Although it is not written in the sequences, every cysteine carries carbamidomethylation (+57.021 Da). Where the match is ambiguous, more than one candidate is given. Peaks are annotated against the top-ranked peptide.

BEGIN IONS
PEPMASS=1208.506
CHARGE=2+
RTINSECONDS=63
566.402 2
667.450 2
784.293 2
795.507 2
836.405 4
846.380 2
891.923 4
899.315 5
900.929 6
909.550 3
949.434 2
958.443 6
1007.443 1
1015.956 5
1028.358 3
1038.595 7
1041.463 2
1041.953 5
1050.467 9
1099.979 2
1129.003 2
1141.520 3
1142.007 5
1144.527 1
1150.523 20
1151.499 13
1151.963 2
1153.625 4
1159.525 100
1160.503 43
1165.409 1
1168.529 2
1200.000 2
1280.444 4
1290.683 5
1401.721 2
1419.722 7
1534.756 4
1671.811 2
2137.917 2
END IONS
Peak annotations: y5 (566.40) | y6 (667.45) | b7-H3PO4 (784.29) | y8 (795.51) | y15++ (836.41) | y16-H2O++ (891.92) | b8-H3PO4 (899.32) | y16++ (900.93) | y9 (909.55) | y17-H2O++ (949.43) | y17++ (958.44) | y18-NH3++ (1007.44) | y18++ (1015.96) | b9-H3PO4 (1028.36) | y10 (1038.60) | y19-H3PO4++ (1050.47) | y11 (1153.63) | p-H3PO4++ (1159.53) | b10-H3PO4 (1165.41) | p-NH3++ (1200.00) | b11-H3PO4 (1280.44) | y12 (1290.68) | y13-H2O (1401.72) | y13 (1419.72) | y14 (1534.76) | y15 (1671.81) | b20-H3PO4 (2137.92)
Candidate sequences:
* FAS(+79.97)DDEHDEHDENGATGPVK(+4.03)R(+6.02) 99%
Modifications: phosphorylation on S3, a SILAC label on K20 and a heavy SILAC label on R21
Chemical formula: C89[13C]6H137[2H]4N30O42P
Calculated monoisotopic mass: 2415.0010 Da
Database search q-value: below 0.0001
Source protein: Lupus La protein (SSB, P05455)
Protein's organism: Homo sapiens
Order not shown by the fragments: F1-S3, G14-A15, G17-R21

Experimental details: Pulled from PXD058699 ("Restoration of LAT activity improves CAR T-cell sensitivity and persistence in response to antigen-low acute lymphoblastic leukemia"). organism=Homo sapiens. Proteins were subjected to digestion with trypsin. Spectra from Q Exactive HF-X, fragmentation method HCD.